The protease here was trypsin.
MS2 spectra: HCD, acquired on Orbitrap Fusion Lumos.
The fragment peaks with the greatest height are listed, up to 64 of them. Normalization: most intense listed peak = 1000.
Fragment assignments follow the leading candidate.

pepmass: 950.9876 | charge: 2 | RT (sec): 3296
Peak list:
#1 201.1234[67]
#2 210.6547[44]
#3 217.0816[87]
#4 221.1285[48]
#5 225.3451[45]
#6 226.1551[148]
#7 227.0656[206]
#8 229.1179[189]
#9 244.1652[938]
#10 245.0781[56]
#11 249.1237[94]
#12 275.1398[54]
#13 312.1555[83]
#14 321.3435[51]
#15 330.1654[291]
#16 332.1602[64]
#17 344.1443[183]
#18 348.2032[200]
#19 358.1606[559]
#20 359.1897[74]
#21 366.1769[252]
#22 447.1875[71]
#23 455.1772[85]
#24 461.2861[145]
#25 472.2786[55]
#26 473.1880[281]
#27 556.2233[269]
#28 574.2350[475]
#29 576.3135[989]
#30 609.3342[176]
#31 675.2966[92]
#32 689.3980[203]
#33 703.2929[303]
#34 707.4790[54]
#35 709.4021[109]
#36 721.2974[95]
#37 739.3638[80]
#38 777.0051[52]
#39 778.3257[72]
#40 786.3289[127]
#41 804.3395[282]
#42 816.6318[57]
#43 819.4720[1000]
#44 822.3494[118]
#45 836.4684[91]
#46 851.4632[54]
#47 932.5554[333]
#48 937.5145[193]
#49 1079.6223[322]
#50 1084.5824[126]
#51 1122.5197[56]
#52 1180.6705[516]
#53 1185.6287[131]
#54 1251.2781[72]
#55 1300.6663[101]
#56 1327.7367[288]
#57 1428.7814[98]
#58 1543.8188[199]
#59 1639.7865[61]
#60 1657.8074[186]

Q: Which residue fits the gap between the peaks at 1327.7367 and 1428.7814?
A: The separation is 101.0447, consistent with threonine (T) at residue mass 101.0477.

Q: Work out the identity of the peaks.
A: y2 at 244.1652; y3 at 359.1897; y4 at 472.2786; y5 at 609.3342; y7 at 819.4720; y8 at 932.5554; y9 at 1079.6223; y10 at 1180.6705; y11 at 1327.7367; y12 at 1428.7814; y13 at 1543.8188; b2 at 245.0781; b3 at 358.1606; b4 at 473.1880; b5 at 574.2350; b6 at 721.2974; b7 at 822.3494; b14 at 1657.8074; y2-H2O at 226.1551; b2-H2O at 227.0656; b4-H2O at 455.1772; b5-H2O at 556.2233; b6-H2O at 703.2929; b7-H2O at 804.3395; b14-H2O at 1639.7865; a2 at 217.0816; a3 at 330.1654; int DL-CO at 201.1234; int TF-CO at 221.1285; int DL at 229.1179; int TF at 249.1237; int DLD at 344.1443; int PLH at 348.2032; int HID at 366.1769; int IPLH at 461.2861; int PLHID at 576.3135

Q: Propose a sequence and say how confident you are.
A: [+42.0106]-SDLDTFTFIPLHIDPK
Confidence: high
Other candidates: none